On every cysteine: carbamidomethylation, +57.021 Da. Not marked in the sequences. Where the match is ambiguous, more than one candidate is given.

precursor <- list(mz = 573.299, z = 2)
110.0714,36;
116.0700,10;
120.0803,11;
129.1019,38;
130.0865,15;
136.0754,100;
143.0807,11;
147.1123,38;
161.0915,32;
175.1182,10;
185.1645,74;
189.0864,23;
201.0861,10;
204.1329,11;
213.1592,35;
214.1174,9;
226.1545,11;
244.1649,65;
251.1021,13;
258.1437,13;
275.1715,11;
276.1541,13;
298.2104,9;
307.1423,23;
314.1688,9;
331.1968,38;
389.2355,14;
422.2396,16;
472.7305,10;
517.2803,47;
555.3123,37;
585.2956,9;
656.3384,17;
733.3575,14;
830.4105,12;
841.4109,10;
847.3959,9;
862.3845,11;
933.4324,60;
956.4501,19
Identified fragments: 129.1019 y1-H2O, 130.0865 y1-NH3, 147.1123 y1, 185.1645 a2, 213.1592 b2, 307.1423 y2, 517.2803 y4, 733.3575 y6, 933.4324 y8
Matches:
- IVAETDPICK (almost certain, 99%)
Elemental formula: C49H84N12O17S
Theoretical neutral mass: 1144.5798 Da
Share of listed intensity explained: 36%
Backbone bonds with an ion: 5 of 9
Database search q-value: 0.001
Termini: one end was not made by the enzyme
Stretches of unproven order: I1-V2, A3-E4, T5-D6, P7-I8

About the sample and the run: Proteins were cut into peptides with trypsin. Which fragmentation method? HCD.